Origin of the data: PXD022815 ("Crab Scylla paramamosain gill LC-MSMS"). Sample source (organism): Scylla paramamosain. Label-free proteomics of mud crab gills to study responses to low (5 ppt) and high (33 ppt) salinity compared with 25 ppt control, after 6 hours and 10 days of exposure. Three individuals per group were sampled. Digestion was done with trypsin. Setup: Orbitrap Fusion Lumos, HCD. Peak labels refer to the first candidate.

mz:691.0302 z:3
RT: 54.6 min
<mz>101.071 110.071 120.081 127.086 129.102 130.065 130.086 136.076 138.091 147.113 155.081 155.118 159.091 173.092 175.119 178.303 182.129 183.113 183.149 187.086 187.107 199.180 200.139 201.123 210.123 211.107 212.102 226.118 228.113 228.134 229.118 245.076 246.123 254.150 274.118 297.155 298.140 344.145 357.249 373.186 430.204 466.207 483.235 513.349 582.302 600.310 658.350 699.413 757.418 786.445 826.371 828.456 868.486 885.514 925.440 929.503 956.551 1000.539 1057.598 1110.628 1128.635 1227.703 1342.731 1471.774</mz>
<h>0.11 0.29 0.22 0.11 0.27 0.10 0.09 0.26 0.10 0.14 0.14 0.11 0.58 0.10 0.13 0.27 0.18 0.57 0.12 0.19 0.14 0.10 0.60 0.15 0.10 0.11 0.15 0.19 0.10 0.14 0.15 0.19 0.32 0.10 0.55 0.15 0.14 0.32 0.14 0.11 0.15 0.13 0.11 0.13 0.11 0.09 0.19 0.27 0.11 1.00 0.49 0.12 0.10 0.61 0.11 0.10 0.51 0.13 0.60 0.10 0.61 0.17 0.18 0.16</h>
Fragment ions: 147.113 [y1+ +K], 357.249 [y3+ +PI], 513.349 [y4+ +R], 699.413 [y6+ +GE], 786.445 [y7+ +S], 885.514 [y8+ +V], 956.551 [y9+ +A], 1057.598 [y10+ +T], 1128.635 [y11+ +A], 1227.703 [y12+ +V], 1342.731 [y13+ +D], 1471.774 [y14+ +E], 228.134 [b2+ +QV], 600.310 [b5+ +SWV], 129.102 [y1-H2O+], 130.086 [y1-NH3+], 868.486 [y8-NH3+], 1110.628 [y11-H2O+], 210.123 [b2-H2O+], 211.107 [b2-NH3+], 297.155 [b3-H2O+], 298.140 [b3-NH3+], 483.235 [b4-H2O+], 582.302 [b5-H2O+], 826.371 [b7-H2O+], 925.440 [b8-H2O+], 101.071 [a1+], 200.139 [a2+], 155.081 [internal AT-H2O], 173.092 [internal AT], 187.107 [internal VS], 201.123 [internal VE-CO], 229.118 [internal VE], 245.076 [internal ED], 246.123 [internal SW-CO], 274.118 [internal SW], 344.145 [internal VED], 373.186 [internal VSW], 430.204 [internal SGER], 159.091 [immonium W]
Shortlist:
1) QVSWVEDVATAVSGERPIK | 0.99
Mods: none
Calculated mass: 2070.0746 Da
Precursor mass error: -2.8 ppm
Bond coverage: 13 of 18
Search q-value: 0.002
Protein: Translocon-associated protein subunit delta (O3P69_010882, A0AAW0TG17)
Taxon: Scylla paramamosain
Neutral mass: 2070.069 Da